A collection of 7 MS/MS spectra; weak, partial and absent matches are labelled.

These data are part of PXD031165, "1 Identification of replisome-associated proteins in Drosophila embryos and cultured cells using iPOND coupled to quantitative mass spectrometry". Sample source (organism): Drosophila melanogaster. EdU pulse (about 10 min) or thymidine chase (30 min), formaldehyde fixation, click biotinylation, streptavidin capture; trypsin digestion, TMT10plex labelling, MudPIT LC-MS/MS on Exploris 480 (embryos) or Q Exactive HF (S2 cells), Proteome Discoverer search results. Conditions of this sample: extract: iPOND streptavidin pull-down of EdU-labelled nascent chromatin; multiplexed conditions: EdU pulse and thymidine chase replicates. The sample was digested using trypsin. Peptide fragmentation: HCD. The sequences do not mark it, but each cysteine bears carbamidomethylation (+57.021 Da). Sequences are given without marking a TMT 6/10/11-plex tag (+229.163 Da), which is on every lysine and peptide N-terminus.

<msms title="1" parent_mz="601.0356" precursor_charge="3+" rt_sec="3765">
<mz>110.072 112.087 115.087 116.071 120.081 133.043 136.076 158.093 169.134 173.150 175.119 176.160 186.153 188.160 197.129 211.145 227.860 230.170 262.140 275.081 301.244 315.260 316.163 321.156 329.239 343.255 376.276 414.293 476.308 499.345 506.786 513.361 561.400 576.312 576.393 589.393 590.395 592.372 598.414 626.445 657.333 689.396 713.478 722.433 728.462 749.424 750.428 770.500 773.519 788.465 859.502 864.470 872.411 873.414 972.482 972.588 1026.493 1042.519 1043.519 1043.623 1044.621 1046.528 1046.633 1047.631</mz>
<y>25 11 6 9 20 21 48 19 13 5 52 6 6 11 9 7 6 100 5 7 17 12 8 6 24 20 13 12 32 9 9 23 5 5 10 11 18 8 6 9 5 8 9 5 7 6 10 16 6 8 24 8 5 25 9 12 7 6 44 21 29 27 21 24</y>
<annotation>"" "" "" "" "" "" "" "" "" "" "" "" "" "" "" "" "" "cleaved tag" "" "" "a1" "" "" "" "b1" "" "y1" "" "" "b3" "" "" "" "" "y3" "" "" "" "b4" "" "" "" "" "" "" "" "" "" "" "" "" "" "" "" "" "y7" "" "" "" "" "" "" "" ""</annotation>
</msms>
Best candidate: VVAVETEAPVVTK with an M+1 precursor
ID confidence: 60%

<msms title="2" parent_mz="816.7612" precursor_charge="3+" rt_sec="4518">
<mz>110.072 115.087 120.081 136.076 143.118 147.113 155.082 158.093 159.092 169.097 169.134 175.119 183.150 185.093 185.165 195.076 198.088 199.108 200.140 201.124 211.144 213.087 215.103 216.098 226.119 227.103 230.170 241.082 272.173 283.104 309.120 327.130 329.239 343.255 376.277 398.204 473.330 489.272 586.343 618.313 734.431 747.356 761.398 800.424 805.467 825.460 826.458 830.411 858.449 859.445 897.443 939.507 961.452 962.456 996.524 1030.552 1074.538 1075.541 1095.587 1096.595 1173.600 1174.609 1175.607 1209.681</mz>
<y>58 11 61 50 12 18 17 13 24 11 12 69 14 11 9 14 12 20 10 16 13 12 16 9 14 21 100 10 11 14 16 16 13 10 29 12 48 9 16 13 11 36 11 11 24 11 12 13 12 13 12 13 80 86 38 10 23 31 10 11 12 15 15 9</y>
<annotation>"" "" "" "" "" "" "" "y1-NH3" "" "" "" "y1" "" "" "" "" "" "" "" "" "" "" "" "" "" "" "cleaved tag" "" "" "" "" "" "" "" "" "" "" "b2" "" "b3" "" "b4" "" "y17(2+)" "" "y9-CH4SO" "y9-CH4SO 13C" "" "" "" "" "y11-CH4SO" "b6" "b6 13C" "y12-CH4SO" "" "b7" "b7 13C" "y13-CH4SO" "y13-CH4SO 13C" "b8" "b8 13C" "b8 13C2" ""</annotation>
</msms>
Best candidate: CVEEVDLVIVGGGPAGM[Oxidation]SAAIR with an M+3 precursor
ID confidence: 55%

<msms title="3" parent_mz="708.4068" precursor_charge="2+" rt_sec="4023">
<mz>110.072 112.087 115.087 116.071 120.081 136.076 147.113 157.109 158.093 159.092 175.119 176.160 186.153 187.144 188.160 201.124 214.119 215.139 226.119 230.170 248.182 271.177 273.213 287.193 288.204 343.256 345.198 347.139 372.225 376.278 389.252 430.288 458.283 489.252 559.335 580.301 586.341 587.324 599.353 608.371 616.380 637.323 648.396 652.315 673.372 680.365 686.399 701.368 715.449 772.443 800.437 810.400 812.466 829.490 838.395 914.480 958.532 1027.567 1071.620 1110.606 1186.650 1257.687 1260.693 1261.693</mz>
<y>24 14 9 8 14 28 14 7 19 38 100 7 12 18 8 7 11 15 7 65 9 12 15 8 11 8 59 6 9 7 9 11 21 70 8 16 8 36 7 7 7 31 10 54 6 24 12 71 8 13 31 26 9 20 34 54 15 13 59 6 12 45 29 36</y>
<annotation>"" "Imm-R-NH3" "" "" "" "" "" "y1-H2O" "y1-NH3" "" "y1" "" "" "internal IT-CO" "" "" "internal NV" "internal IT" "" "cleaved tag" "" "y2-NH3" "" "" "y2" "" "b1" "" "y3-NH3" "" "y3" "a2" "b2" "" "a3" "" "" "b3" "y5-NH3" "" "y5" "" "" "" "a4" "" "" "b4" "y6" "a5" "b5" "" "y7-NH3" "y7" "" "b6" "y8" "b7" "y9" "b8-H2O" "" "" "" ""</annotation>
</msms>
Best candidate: DLQ[Deamidated]NVNITLR
ID confidence: 99%
Elemental formula: C58[13C]4H107N16[15N]O20
Share of listed intensity explained: 54%

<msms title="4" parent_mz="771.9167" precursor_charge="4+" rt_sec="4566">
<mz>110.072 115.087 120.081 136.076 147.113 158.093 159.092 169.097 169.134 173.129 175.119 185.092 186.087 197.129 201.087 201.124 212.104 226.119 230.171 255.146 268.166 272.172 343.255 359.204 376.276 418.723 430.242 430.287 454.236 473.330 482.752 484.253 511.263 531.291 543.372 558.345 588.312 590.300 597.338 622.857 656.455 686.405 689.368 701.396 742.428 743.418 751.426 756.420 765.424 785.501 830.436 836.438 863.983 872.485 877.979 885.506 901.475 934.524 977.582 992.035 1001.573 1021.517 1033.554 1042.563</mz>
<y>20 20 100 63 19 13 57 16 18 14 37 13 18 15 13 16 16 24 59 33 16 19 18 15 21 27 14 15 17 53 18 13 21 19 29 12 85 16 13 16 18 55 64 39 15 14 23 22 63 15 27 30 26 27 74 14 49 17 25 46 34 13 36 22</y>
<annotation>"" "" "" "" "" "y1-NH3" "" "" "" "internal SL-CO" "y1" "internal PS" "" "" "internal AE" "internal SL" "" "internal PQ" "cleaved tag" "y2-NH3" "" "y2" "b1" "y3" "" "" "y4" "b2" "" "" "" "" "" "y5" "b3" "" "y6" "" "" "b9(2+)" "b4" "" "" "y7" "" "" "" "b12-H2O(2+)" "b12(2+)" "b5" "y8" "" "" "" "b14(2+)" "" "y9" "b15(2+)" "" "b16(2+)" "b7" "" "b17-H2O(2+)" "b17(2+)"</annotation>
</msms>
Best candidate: LSLLETDSRPSTPQLDTVAELGTASPR with an M+1 precursor
ID confidence: 99%
Elemental formula: C129[13C]4H224N35[15N]O47
Share of listed intensity explained: 51%

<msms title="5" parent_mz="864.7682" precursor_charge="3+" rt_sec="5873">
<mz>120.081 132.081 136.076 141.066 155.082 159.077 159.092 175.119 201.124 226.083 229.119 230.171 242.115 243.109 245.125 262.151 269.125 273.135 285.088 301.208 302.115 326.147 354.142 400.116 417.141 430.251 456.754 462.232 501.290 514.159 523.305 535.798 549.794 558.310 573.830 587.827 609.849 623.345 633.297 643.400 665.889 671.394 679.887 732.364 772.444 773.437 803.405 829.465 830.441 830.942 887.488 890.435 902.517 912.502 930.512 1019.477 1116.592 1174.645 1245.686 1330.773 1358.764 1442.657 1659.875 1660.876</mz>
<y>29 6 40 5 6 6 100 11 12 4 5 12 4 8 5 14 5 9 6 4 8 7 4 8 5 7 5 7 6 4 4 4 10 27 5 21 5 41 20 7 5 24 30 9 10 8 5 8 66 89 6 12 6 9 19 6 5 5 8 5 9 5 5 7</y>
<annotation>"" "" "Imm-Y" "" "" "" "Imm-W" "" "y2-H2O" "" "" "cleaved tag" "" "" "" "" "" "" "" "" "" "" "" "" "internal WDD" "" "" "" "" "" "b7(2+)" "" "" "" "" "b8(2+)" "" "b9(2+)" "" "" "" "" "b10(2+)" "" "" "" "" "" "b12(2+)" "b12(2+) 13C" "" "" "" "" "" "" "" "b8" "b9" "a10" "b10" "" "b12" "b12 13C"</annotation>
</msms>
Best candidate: NVRPSYVEAIWDIANWDDIS
ID confidence: 50%

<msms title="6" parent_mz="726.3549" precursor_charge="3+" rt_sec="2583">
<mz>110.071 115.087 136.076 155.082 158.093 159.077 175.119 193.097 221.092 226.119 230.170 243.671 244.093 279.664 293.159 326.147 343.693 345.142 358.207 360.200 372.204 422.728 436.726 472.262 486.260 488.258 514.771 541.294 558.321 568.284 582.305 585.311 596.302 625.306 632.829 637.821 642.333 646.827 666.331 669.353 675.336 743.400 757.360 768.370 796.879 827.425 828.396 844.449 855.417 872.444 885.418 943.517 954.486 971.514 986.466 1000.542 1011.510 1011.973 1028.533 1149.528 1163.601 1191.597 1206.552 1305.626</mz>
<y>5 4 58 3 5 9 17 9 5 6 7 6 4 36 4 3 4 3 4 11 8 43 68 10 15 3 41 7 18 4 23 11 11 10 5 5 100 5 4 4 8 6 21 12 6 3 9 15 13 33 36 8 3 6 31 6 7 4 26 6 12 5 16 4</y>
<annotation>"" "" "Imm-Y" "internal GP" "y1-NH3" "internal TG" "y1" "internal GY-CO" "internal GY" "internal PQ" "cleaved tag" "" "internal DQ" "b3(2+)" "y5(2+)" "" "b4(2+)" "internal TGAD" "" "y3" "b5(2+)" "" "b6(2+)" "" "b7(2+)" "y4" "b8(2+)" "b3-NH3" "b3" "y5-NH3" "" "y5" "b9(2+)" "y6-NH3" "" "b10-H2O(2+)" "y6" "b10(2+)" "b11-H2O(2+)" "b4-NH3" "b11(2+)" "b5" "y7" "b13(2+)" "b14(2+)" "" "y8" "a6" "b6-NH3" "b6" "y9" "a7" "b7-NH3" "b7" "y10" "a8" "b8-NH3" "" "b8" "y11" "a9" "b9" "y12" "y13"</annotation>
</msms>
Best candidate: RGDQGEVGYTGADGPQGQR
ID confidence: 99%
Elemental formula: C86[13C]4H142N29[15N]O33
Share of listed intensity explained: 88%

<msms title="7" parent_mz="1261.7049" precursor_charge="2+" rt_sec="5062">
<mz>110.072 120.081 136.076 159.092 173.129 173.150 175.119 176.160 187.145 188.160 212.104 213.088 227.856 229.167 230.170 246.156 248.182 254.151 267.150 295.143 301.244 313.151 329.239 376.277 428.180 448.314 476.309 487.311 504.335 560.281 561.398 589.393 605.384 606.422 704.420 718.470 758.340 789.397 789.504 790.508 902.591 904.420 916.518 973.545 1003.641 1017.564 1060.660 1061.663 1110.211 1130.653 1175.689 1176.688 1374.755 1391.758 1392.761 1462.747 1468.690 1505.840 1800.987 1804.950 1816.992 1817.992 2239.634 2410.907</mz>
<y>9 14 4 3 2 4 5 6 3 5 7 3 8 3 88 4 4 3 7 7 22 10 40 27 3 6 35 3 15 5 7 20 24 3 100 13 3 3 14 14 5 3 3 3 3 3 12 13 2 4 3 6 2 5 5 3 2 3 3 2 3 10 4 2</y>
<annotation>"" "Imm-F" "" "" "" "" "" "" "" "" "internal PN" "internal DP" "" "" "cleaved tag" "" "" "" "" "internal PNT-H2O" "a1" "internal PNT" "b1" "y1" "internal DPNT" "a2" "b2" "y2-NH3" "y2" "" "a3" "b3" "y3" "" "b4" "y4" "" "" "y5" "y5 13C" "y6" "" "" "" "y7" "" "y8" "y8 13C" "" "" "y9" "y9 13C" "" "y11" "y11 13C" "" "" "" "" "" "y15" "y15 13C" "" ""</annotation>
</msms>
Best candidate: VFLDPNTLSEDGTIALTQK with an M+2 precursor
ID confidence: 98%
Elemental formula: C107[13C]8H188N24[15N]2O36
Share of listed intensity explained: 81%